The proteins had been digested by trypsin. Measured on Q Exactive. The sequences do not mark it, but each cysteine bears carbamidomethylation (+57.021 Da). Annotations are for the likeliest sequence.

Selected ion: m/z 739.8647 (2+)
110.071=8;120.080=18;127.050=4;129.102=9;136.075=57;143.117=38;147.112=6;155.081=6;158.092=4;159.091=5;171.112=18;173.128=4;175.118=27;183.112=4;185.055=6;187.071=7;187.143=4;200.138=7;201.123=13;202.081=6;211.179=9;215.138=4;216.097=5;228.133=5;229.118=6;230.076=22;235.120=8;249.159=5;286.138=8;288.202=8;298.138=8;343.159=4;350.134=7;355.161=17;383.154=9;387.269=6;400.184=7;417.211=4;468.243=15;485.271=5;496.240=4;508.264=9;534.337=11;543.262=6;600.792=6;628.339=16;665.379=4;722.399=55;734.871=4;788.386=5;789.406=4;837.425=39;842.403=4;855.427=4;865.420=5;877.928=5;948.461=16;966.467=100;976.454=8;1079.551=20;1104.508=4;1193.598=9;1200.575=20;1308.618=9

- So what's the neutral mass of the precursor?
  Result 1477.715 Da; calc: (m/z − 1.00728) × 2.

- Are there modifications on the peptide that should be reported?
  Negative.

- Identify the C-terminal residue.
  The residue is arginine (R).

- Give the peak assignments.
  {"y1": 175.118, "y2": 288.202, "y3": 387.269, "y4": 534.337, "y5": 665.379, "y6": 722.399, "y7": 837.425, "y8": 966.467, "y9": 1079.551, "y10": 1193.598, "y11": 1308.618, "b2": 171.112, "b3": 286.138, "b4": 400.184, "y1-NH3": 158.092, "y8-H2O": 948.461, "b4-NH3": 383.154, "b5-NH3": 496.240, "a2": 143.117, "int. NI-CO": 200.138, "int. LD-CO": 201.123, "int. DN-CO": 202.081, "int. NI": 228.133, "int. LD": 229.118, "int. DN": 230.076, "int. LDN": 343.159, "imm F": 120.080}

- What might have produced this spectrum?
  GLDNIEDGMFVLR
Certainty: 99%

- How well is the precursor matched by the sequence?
  -5.9 ppm, based on a calculated m/z of 739.8690.

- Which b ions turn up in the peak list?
  b2, b3 and b4.

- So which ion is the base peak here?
  m/z 966.467: y8, the last 8 residues (EDGMFVLR), charge 1+.